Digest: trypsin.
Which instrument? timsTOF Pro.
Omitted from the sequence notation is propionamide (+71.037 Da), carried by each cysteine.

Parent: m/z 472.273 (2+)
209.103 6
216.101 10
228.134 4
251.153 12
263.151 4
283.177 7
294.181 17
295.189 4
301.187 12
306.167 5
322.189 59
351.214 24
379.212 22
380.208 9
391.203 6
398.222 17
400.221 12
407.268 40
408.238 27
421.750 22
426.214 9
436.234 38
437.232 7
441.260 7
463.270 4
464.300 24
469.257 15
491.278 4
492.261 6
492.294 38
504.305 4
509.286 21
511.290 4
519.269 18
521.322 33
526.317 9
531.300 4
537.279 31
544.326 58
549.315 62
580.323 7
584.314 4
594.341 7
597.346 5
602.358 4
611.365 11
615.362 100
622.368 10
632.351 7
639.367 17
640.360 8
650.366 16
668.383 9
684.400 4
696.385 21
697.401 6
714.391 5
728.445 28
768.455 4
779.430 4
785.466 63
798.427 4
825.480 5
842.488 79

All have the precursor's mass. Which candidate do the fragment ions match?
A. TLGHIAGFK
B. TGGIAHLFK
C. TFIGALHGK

Which one? B, TGGIAHLFK.

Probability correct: 99%
Identified fragments:
209.10	int(AH)
216.10	b3
228.13	int(GGI)
251.15	int(HL)
294.18	y2
322.19	int(IAH)
379.21	int(GIAH)
398.22	int(HLF)
400.22	b5
407.27	y3
421.75	y8++
463.27	precursor-H2O++
469.26	int(AHLF)
509.29	a6
519.27	b6-H2O
526.32	y4-H2O
537.28	b6
544.33	y4
615.36	y5
622.37	a7
632.35	b7-H2O
650.37	b7
728.45	y6
768.46	y7-NH3
779.43	b8-H2O
785.47	y7
842.49	y8